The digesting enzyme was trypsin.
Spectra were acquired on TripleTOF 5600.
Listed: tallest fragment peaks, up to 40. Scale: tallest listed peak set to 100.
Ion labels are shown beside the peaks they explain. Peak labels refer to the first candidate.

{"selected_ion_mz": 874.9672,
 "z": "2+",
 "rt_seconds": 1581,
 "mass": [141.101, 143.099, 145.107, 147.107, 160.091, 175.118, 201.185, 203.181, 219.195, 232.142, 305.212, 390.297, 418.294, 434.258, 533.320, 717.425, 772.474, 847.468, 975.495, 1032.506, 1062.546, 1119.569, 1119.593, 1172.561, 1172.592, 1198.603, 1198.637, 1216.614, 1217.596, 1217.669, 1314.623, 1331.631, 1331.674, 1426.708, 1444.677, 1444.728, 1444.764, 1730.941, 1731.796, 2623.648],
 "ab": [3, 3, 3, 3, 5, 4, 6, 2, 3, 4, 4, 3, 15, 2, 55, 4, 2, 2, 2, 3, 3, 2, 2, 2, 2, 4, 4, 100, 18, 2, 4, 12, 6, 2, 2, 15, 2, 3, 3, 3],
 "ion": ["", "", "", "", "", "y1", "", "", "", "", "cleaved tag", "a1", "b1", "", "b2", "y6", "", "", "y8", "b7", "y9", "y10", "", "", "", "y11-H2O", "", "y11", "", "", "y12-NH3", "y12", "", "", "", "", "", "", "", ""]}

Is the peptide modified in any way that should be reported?
Yes, it has an iTRAQ 8-plex tag on the N-terminus.

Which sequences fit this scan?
{"(itraq8)-LDPGSEETQTLVR": 0.99}

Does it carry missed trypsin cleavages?
The peptide contains none.

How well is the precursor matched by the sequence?
The deviation from the calculated m/z of 874.9702 is -3.5 ppm.

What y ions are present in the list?
y1, y6, y8, y9, y10, y11 and y12.